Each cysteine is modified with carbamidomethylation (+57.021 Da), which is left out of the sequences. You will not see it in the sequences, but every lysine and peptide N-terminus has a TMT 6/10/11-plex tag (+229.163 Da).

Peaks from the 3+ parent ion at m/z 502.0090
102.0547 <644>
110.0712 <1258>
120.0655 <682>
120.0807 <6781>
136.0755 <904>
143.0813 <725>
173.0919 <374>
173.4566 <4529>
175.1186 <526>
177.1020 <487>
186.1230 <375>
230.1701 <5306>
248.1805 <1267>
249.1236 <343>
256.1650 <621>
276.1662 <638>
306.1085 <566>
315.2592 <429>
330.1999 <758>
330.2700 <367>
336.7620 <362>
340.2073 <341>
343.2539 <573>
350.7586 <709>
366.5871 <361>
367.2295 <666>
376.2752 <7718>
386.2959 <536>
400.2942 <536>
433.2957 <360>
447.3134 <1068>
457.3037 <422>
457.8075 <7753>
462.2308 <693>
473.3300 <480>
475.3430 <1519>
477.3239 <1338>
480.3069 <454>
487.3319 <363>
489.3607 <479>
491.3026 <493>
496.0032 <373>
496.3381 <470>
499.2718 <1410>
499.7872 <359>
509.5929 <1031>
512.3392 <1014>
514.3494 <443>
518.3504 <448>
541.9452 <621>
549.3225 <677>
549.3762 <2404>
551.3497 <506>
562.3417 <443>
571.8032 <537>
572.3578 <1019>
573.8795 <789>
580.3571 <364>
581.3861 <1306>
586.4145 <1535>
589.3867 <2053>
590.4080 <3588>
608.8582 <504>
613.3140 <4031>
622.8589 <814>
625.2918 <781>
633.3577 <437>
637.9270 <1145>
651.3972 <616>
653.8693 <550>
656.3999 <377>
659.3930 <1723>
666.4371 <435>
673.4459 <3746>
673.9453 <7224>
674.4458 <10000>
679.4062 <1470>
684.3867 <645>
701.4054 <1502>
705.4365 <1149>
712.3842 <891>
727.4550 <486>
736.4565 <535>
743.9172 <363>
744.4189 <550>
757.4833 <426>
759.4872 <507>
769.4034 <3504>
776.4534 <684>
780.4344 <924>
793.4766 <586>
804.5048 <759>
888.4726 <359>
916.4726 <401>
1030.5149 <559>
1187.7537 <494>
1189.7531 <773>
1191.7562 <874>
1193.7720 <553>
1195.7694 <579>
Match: LKVDLTK 99%
Share of listed intensity explained: 26% | Bond coverage: 6 of 6 | Protein: Kinesin-like protein KIF2C (KIF2C, Q99661) | Organism: Homo sapiens | Stretches of unproven order: none
Fragment matches: 230.1701 (cleaved tag); 315.2592 (a1); 343.2539 (b1); 350.7586 (b2²⁺); 376.2752 (y1); 400.2942 (b3²⁺); 457.8075 (b4²⁺); 477.3239 (y2); 496.0032 (parent-H2O³⁺); 496.3381 (parent-NH3³⁺); 514.3494 (b5²⁺); 572.3578 (int(KVD)); 581.3861 (y6²⁺); 590.4080 (y3); 705.4365 (y4); 804.5048 (y5)

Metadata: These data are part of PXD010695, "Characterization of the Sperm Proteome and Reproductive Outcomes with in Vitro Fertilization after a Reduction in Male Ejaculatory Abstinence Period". The sample originates from Homo sapiens. Recorded for this sample: material: sperm from semen; clinical group: normal. Digestion enzyme: trypsin. For these measurements the instrument was Orbitrap Fusion and fragmentation was done by HCD.